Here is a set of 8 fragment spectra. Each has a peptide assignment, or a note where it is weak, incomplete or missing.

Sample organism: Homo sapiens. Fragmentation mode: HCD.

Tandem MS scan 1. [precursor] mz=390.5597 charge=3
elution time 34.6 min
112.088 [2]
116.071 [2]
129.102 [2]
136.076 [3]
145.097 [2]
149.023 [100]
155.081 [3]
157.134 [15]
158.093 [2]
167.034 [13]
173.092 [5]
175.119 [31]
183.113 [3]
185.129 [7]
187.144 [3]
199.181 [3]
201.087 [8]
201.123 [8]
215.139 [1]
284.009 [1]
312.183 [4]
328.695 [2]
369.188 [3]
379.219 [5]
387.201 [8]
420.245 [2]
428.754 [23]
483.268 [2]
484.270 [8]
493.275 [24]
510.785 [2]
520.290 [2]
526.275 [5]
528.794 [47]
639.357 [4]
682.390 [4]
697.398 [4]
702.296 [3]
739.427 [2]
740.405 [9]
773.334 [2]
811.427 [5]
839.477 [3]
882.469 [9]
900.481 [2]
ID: IAEVTIRPDR
Chance of being right: 99%
Molecular formula: C50H88N16O16
Bonds covered: 7 of 9
Fragment annotation:
112.088 [2] R-NH3 immonium
116.071 [2] ?
129.102 [2] ?
136.076 [3] ?
145.097 [2] ?
149.023 [100] ?
155.081 [3] ?
157.134 [15] a2
158.093 [2] y1-NH3
167.034 [13] ?
173.092 [5] internal AE-CO
175.119 [31] y1
183.113 [3] internal VT-H2O
185.129 [7] b2
187.144 [3] internal TI-CO
199.181 [3] ?
201.087 [8] internal AE
201.123 [8] internal VT
215.139 [1] internal TI
284.009 [1] ?
312.183 [4] ?
328.695 [2] y5^2+
369.188 [3] y3-H2O
379.219 [5] y6^2+
387.201 [8] y3
420.245 [2] y7-NH3^2+
428.754 [23] y7^2+
483.268 [2] ?
484.270 [8] y8-H2O^2+
493.275 [24] y8^2+
510.785 [2] ?
520.290 [2] ?
526.275 [5] y4-NH3
528.794 [47] y9^2+
639.357 [4] y5-NH3
682.390 [4] ?
697.398 [4] ?
702.296 [3] ?
739.427 [2] y6-H2O
740.405 [9] y6-NH3
773.334 [2] ?
811.427 [5] ?
839.477 [3] y7-NH3
882.469 [9] ?
900.481 [2] ?

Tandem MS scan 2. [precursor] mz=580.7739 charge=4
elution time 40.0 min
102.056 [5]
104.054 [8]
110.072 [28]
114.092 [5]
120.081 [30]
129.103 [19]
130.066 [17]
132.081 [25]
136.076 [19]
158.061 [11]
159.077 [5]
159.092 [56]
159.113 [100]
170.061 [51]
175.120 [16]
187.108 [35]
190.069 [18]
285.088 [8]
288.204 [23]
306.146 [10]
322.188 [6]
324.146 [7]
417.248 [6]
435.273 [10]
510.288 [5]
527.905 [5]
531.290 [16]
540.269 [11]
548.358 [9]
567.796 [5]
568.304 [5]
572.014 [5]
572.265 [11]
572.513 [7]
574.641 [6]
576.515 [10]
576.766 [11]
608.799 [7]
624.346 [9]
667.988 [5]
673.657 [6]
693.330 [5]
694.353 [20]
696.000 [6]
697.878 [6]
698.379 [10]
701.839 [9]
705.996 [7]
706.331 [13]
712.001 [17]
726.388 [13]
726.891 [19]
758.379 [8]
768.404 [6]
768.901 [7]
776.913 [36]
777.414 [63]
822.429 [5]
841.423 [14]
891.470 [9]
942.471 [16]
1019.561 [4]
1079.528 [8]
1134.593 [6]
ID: WDDMEKIWHHTFYNELR
Chance of being right: 99%
Molecular formula: C107H146N28O29S
Bonds covered: 14 of 16
Fragment annotation:
102.056 [5] E immonium
104.054 [8] M immonium
110.072 [28] H immonium
114.092 [5] ?
120.081 [30] F immonium
129.103 [19] ?
130.066 [17] ?
132.081 [25] ?
136.076 [19] Y immonium
158.061 [11] ?
159.077 [5] ?
159.092 [56] W immonium
159.113 [100] ?
170.061 [51] ?
175.120 [16] y1
187.108 [35] ?
190.069 [18] ?
285.088 [8] ?
288.204 [23] y2
306.146 [10] ?
322.188 [6] ?
324.146 [7] ?
417.248 [6] y3
435.273 [10] ?
510.288 [5] ?
527.905 [5] ?
531.290 [16] y4
540.269 [11] y8^2+
548.358 [9] ?
567.796 [5] ?
568.304 [5] ?
572.014 [5] ?
572.265 [11] ?
572.513 [7] ?
574.641 [6] ?
576.515 [10] precursor-NH3^4+
576.766 [11] precursor-NH3^4+ isotope
608.799 [7] y9^2+
624.346 [9] ?
667.988 [5] ?
673.657 [6] y15^3+
693.330 [5] y10-NH3^2+
694.353 [20] y5
696.000 [6] ?
697.878 [6] ?
698.379 [10] ?
701.839 [9] y10^2+
705.996 [7] ?
706.331 [13] ?
712.001 [17] y16^3+
726.388 [13] ?
726.891 [19] ?
758.379 [8] y11^2+
768.404 [6] ?
768.901 [7] ?
776.913 [36] ?
777.414 [63] ?
822.429 [5] y12^2+
841.423 [14] y6
891.470 [9] ?
942.471 [16] y7
1019.561 [4] ?
1079.528 [8] y8
1134.593 [6] ?

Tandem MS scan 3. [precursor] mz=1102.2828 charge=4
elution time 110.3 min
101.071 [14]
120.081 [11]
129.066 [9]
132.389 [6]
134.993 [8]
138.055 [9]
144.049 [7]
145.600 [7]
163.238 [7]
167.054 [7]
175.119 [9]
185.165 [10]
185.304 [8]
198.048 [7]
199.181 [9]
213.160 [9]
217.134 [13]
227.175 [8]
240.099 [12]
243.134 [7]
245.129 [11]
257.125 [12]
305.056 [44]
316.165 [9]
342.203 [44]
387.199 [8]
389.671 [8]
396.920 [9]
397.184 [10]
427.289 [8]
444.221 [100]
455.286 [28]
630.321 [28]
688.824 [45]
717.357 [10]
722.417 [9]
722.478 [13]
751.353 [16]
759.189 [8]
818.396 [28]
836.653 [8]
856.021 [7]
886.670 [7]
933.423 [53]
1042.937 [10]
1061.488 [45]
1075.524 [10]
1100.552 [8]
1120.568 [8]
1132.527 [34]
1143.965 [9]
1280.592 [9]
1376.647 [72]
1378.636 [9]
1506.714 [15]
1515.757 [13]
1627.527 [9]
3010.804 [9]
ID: (+43.01)-NEKILDILGETC(+57.02)KSEPVKEESSELEQPFAQDTSSVGPDR selected as M+1
Chance of being right: 80%
Alternative assignments: (+43.01)-NEKILDILGETC(+57.02)KSEPVKEESSELEQ(+0.98)PFAQDTSSVGPDR 5%
Fragment annotation (top candidate):
101.071 [14] Q immonium
120.081 [11] F immonium
129.066 [9] ?
132.389 [6] ?
134.993 [8] ?
138.055 [9] ?
144.049 [7] ?
145.600 [7] ?
163.238 [7] ?
167.054 [7] ?
175.119 [9] y1
185.165 [10] ?
185.304 [8] ?
198.048 [7] ?
199.181 [9] internal IL-CO
213.160 [9] ?
217.134 [13] internal PF-CO
227.175 [8] internal IL
240.099 [12] ?
243.134 [7] internal EL
245.129 [11] internal PF
257.125 [12] ?
305.056 [44] ?
316.165 [9] internal PFA
342.203 [44] internal ILD
387.199 [8] y3
389.671 [8] ?
396.920 [9] ?
397.184 [10] b3-H2O
427.289 [8] ?
444.221 [100] y4
455.286 [28] internal ILDI
630.321 [28] y6
688.824 [45] y13^2+
717.357 [10] y7
722.417 [9] ?
722.478 [13] ?
751.353 [16] ?
759.189 [8] ?
818.396 [28] y8
836.653 [8] ?
856.021 [7] ?
886.670 [7] ?
933.423 [53] y9
1042.937 [10] ?
1061.488 [45] y10
1075.524 [10] ?
1100.552 [8] ?
1120.568 [8] ?
1132.527 [34] y11
1143.965 [9] ?
1280.592 [9] ?
1376.647 [72] y13
1378.636 [9] ?
1506.714 [15] b26-NH3^2+
1515.757 [13] ?
1627.527 [9] ?
3010.804 [9] ?

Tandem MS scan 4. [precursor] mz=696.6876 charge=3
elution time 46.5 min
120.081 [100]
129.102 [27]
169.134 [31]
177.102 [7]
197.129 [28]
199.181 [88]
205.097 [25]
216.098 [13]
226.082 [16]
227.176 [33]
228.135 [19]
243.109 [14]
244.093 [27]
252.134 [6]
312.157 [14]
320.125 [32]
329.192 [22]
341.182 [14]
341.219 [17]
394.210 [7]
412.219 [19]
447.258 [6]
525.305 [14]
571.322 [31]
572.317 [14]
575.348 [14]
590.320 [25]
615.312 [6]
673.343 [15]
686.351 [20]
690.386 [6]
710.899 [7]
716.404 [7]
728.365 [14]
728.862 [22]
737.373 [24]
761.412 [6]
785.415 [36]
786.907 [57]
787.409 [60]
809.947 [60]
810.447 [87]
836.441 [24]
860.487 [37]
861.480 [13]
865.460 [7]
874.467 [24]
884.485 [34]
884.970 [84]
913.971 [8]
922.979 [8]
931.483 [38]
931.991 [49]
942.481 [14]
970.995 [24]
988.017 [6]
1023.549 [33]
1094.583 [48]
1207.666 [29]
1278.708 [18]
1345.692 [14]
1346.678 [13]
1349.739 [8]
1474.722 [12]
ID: IINEPTAAAIAYGLDKGGQGE
Chance of being right: 85%
Alternative assignments: something unlisted 15%
Molecular formula: C91H146N24O32
Bonds covered: 5 of 20
Fragment annotation:
120.081 [100] ?
129.102 [27] ?
169.134 [31] ?
177.102 [7] ?
197.129 [28] ?
199.181 [88] a2
205.097 [25] ?
216.098 [13] ?
226.082 [16] ?
227.176 [33] b2
228.135 [19] ?
243.109 [14] ?
244.093 [27] ?
252.134 [6] ?
312.157 [14] ?
320.125 [32] ?
329.192 [22] ?
341.182 [14] ?
341.219 [17] b3
394.210 [7] ?
412.219 [19] ?
447.258 [6] ?
525.305 [14] ?
571.322 [31] ?
572.317 [14] ?
575.348 [14] ?
590.320 [25] ?
615.312 [6] ?
673.343 [15] ?
686.351 [20] ?
690.386 [6] ?
710.899 [7] ?
716.404 [7] ?
728.365 [14] ?
728.862 [22] ?
737.373 [24] ?
761.412 [6] ?
785.415 [36] ?
786.907 [57] ?
787.409 [60] ?
809.947 [60] ?
810.447 [87] b8
836.441 [24] ?
860.487 [37] ?
861.480 [13] ?
865.460 [7] ?
874.467 [24] ?
884.485 [34] ?
884.970 [84] ?
913.971 [8] ?
922.979 [8] ?
931.483 [38] ?
931.991 [49] ?
942.481 [14] b19^2+
970.995 [24] b20^2+
988.017 [6] ?
1023.549 [33] ?
1094.583 [48] ?
1207.666 [29] ?
1278.708 [18] ?
1345.692 [14] ?
1346.678 [13] ?
1349.739 [8] ?
1474.722 [12] ?

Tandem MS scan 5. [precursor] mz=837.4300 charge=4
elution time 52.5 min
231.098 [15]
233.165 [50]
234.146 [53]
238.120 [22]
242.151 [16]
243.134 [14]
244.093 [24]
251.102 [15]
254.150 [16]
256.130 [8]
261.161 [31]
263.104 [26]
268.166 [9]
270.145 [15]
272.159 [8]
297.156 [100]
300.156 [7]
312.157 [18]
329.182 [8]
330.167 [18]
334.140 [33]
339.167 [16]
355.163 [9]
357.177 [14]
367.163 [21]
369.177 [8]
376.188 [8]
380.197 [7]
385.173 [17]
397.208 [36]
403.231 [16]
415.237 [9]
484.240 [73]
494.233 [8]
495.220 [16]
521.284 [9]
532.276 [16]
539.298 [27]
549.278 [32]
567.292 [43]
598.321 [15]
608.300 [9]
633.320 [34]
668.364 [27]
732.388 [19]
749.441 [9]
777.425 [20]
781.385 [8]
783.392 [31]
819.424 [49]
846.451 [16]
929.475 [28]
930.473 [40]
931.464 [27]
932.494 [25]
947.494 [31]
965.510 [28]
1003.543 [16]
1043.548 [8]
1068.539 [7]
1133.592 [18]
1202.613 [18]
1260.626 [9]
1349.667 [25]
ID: ALASSHPLSTPASEINTPAQISELFDAISYSK selected as M+1
Chance of being right: 85%
Alternative assignments: something unlisted 15%
Molecular formula: C148H233N37O51
Bonds covered: 13 of 31
Fragment annotation:
231.098 [15] ?
233.165 [50] ?
234.146 [53] y2
238.120 [22] internal PAS-H2O
242.151 [16] ?
243.134 [14] ?
244.093 [24] ?
251.102 [15] ?
254.150 [16] internal LAS-H2O
256.130 [8] internal PAS
261.161 [31] ?
263.104 [26] ?
268.166 [9] ?
270.145 [15] internal TPA
272.159 [8] internal LAS
297.156 [100] internal PAQ
300.156 [7] internal DAI
312.157 [18] internal SEI-H2O
329.182 [8] internal INT
330.167 [18] internal SEI
334.140 [33] internal FDA
339.167 [16] internal EIN-H2O
355.163 [9] ?
357.177 [14] internal EIN
367.163 [21] ?
369.177 [8] ?
376.188 [8] internal LFD
380.197 [7] ?
385.173 [17] internal PASE
397.208 [36] y3
403.231 [16] ?
415.237 [9] ?
484.240 [73] y4
494.233 [8] ?
495.220 [16] ?
521.284 [9] ?
532.276 [16] ?
539.298 [27] a6
549.278 [32] b6-H2O
567.292 [43] b6
598.321 [15] ?
608.300 [9] ?
633.320 [34] ?
668.364 [27] y6
732.388 [19] ?
749.441 [9] ?
777.425 [20] b8
781.385 [8] ?
783.392 [31] y7
819.424 [49] y31^4+
846.451 [16] b9-H2O
929.475 [28] ?
930.473 [40] y8
931.464 [27] ?
932.494 [25] ?
947.494 [31] b10-H2O
965.510 [28] b10
1003.543 [16] ?
1043.548 [8] y9
1068.539 [7] ?
1133.592 [18] b12
1202.613 [18] b13-H2O
1260.626 [9] ?
1349.667 [25] b14

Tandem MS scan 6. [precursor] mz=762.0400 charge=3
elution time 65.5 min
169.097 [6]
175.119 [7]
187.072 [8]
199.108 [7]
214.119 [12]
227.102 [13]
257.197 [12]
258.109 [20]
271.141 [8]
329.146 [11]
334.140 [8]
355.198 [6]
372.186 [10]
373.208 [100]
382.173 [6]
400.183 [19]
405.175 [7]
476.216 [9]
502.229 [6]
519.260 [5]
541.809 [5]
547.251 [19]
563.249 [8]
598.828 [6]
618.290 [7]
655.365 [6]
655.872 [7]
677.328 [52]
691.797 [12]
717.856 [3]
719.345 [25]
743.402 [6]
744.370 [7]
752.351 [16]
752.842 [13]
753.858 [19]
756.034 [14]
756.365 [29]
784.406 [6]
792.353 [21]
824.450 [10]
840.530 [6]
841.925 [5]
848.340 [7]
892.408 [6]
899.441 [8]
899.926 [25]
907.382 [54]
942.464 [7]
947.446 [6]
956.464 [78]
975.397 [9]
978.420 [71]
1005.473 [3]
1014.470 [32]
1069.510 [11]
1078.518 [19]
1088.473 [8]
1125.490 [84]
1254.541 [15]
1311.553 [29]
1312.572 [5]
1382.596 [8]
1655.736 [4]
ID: KKDDDDEEIGGPKEELIPEK
Chance of being right: 90%
Molecular formula: C97H158N24O39
Bonds covered: 11 of 19
Fragment annotation:
169.097 [6] ?
175.119 [7] ?
187.072 [8] ?
199.108 [7] ?
214.119 [12] ?
227.102 [13] ?
257.197 [12] b2
258.109 [20] ?
271.141 [8] ?
329.146 [11] ?
334.140 [8] ?
355.198 [6] b3-NH3
372.186 [10] ?
373.208 [100] y3
382.173 [6] ?
400.183 [19] ?
405.175 [7] ?
476.216 [9] ?
502.229 [6] ?
519.260 [5] ?
541.809 [5] y9^2+
547.251 [19] ?
563.249 [8] ?
598.828 [6] y11^2+
618.290 [7] ?
655.365 [6] y12^2+
655.872 [7] y12^2+ isotope
677.328 [52] ?
691.797 [12] ?
717.856 [3] ?
719.345 [25] y19^3+
743.402 [6] ?
744.370 [7] ?
752.351 [16] ?
752.842 [13] ?
753.858 [19] ?
756.034 [14] precursor-H2O^3+
756.365 [29] precursor-NH3^3+
784.406 [6] y14^2+
792.353 [21] ?
824.450 [10] ?
840.530 [6] ?
841.925 [5] y15^2+
848.340 [7] ?
892.408 [6] ?
899.441 [8] y16^2+
899.926 [25] b16^2+
907.382 [54] ?
942.464 [7] ?
947.446 [6] b17-H2O^2+
956.464 [78] b17^2+
975.397 [9] b8
978.420 [71] ?
1005.473 [3] y18-H2O^2+
1014.470 [32] y18^2+
1069.510 [11] b19^2+
1078.518 [19] y19^2+
1088.473 [8] b9
1125.490 [84] ?
1254.541 [15] ?
1311.553 [29] ?
1312.572 [5] ?
1382.596 [8] ?
1655.736 [4] ?

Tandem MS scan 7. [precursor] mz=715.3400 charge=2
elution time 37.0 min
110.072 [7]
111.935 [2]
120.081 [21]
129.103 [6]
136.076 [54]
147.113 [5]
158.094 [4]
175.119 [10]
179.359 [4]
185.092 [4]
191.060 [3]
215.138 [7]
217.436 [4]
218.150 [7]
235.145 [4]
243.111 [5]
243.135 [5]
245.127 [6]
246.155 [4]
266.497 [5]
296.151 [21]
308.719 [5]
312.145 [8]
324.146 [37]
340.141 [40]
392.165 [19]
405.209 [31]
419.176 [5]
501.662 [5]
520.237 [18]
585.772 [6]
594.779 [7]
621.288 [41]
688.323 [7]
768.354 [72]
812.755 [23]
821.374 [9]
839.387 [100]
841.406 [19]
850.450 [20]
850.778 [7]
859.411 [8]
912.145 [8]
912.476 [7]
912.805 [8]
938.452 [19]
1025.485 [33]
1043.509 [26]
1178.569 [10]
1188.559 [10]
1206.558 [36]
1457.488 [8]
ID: (+43.01)-TPSYVAFTDTER
Chance of being right: 85%
Alternative assignments: something unlisted 15%
Molecular formula: C62H92N16O23
Bonds covered: 8 of 11
Fragment annotation:
110.072 [7] ?
111.935 [2] ?
120.081 [21] F immonium
129.103 [6] ?
136.076 [54] Y immonium
147.113 [5] ?
158.094 [4] y1-NH3
175.119 [10] y1
179.359 [4] ?
185.092 [4] internal PS
191.060 [3] ?
215.138 [7] ?
217.436 [4] ?
218.150 [7] ?
235.145 [4] ?
243.111 [5] ?
243.135 [5] ?
245.127 [6] ?
246.155 [4] ?
266.497 [5] ?
296.151 [21] ?
308.719 [5] ?
312.145 [8] ?
324.146 [37] ?
340.141 [40] ?
392.165 [19] ?
405.209 [31] y3
419.176 [5] ?
501.662 [5] ?
520.237 [18] y4
585.772 [6] y10-H2O^2+
594.779 [7] y10^2+
621.288 [41] y5
688.323 [7] ?
768.354 [72] y6
812.755 [23] ?
821.374 [9] y7-H2O
839.387 [100] y7
841.406 [19] ?
850.450 [20] ?
850.778 [7] ?
859.411 [8] ?
912.145 [8] ?
912.476 [7] ?
912.805 [8] ?
938.452 [19] y8
1025.485 [33] ?
1043.509 [26] ?
1178.569 [10] ?
1188.559 [10] y10
1206.558 [36] ?
1457.488 [8] ?

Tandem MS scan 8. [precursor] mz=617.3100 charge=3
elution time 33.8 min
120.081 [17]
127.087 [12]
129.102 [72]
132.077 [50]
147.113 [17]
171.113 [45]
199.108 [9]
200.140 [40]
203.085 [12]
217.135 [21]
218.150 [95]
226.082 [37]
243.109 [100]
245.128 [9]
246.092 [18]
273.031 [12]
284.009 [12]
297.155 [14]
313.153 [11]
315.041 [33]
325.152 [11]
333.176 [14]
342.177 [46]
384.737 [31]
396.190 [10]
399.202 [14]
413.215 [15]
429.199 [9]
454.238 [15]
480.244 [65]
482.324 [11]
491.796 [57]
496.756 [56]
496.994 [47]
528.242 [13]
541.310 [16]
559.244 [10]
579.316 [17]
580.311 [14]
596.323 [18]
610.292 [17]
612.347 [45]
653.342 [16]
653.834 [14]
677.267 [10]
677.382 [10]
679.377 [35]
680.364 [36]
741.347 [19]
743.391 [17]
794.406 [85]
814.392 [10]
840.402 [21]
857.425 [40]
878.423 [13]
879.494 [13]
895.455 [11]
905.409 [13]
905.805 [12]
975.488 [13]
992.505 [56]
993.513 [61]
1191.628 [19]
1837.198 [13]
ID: AKNQVAMNPTNTVFDAK selected as M+1
Chance of being right: 60%
Alternative assignments: AKNQVAMN(+0.98)PTNTVFDAK 30%
A deamidated peptide is hard to tell from a heavier isotope of the unmodified one.
Fragment annotation (top candidate):
120.081 [17] F immonium
127.087 [12] ?
129.102 [72] y1-H2O
132.077 [50] ?
147.113 [17] y1
171.113 [45] internal VA
199.108 [9] internal PT
200.140 [40] b2
203.085 [12] internal AM
217.135 [21] ?
218.150 [95] y2
226.082 [37] ?
243.109 [100] internal NQ
245.128 [9] ?
246.092 [18] internal MN
273.031 [12] ?
284.009 [12] ?
297.155 [14] b3-NH3
313.153 [11] internal NPT
315.041 [33] ?
325.152 [11] ?
333.176 [14] y3
342.177 [46] internal NQV
384.737 [31] ?
396.190 [10] ?
399.202 [14] ?
413.215 [15] internal NQVA
429.199 [9] ?
454.238 [15] ?
480.244 [65] y4
482.324 [11] ?
491.796 [57] ?
496.756 [56] y9^2+
496.994 [47] ?
528.242 [13] ?
541.310 [16] b5
559.244 [10] ?
579.316 [17] y5
580.311 [14] ?
596.323 [18] ?
610.292 [17] y11-H2O^2+
612.347 [45] b6
653.342 [16] ?
653.834 [14] ?
677.267 [10] ?
677.382 [10] ?
679.377 [35] ?
680.364 [36] y6
741.347 [19] ?
743.391 [17] b7
794.406 [85] y7
814.392 [10] ?
840.402 [21] b8-NH3
857.425 [40] b8
878.423 [13] y8-NH3
879.494 [13] ?
895.455 [11] y8
905.409 [13] ?
905.805 [12] ?
975.488 [13] y9-NH3
992.505 [56] y9
993.513 [61] y9 isotope
1191.628 [19] ?
1837.198 [13] ?